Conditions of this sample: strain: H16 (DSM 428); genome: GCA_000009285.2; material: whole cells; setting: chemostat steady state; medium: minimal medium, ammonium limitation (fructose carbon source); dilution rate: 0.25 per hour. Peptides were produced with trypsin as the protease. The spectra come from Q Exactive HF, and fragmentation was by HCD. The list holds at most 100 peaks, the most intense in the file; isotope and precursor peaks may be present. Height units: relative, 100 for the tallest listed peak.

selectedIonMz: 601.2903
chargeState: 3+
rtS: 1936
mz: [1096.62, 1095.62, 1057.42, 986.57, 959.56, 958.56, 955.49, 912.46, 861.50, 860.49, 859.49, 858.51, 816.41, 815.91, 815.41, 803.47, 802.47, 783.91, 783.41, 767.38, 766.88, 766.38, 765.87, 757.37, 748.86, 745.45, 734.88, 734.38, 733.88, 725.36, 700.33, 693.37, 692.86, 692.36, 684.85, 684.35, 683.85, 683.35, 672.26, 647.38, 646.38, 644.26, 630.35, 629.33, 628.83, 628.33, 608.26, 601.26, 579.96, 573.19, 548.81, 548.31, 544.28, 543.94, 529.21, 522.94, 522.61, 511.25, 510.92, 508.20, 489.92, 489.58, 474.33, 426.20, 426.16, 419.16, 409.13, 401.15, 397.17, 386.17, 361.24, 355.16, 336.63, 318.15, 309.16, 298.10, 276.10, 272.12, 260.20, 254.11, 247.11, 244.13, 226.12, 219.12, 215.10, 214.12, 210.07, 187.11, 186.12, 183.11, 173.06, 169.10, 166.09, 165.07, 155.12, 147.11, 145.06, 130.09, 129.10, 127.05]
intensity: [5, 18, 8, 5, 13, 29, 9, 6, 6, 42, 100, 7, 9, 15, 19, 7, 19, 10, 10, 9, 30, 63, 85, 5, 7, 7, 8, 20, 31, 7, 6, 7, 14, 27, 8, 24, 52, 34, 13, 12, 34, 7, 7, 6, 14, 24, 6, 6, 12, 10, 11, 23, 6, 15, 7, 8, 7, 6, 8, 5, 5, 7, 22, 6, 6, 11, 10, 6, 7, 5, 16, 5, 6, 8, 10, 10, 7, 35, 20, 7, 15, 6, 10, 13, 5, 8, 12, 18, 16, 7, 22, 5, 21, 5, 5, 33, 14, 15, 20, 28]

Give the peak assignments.
mz,ion
129.10,y1-H2O
130.09,y1-NH3
145.06,a2
147.11,y1
173.06,b2
187.11,internal-DV-CO
214.12,internal-VGG
215.10,internal-DV
219.12,internal-VM(ox)-CO
244.13,a3
247.11,internal-VM(ox)
254.11,b3-H2O
260.20,y2
272.12,b3
276.10,internal-M(ox)Q
298.10,internal-C(cam)H
355.16,b4-CH4SO
361.24,y3
397.17,internal-C(cam)HV
401.15,b4-H2O
419.16,b4
426.16,internal-QC(cam)H
474.33,y4
510.92,y14(3+)
511.25,y14(3+) iso1
529.21,b10(2+)
543.94,y15(3+)
544.28,y15(3+) iso1
548.31,y11(2+)
548.81,y11(2+) iso1
573.19,internal-M(ox)QC(cam)H
579.96,parent-CH4SO(3+)
628.33,y12(2+)
628.83,y12(2+) iso1
629.33,y12(2+) iso2
646.38,y6
647.38,y6 iso1
683.35,y13-H2O(2+)
683.85,y13-NH3(2+)
684.35,y13-NH3(2+) iso1
684.85,y13-NH3(2+) iso2
692.36,y13(2+)
692.86,y13(2+) iso1
693.37,y13(2+) iso2
733.88,y14-CH4SO(2+)
734.38,y14-CH4SO(2+) iso1
734.88,y14-CH4SO(2+) iso2
745.45,y7
757.37,y14-NH3(2+)
765.87,y14(2+)
766.38,y14(2+) iso1
766.88,y14(2+) iso2
767.38,y14(2+) iso3
783.41,y15-CH4SO(2+)
783.91,y15-CH4SO(2+) iso1
802.47,y8
803.47,y8 iso1
815.41,y15(2+)
815.91,y15(2+) iso1
816.41,y15(2+) iso2
859.49,y9
860.49,y9 iso1
861.50,y9 iso2
958.56,y10
959.56,y10 iso1
1057.42,b10
1095.62,y11
1096.62,y11 iso1

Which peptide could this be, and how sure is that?
GDVM(ox)QC(cam)HVGGVGDLTIK
P(correct): 99%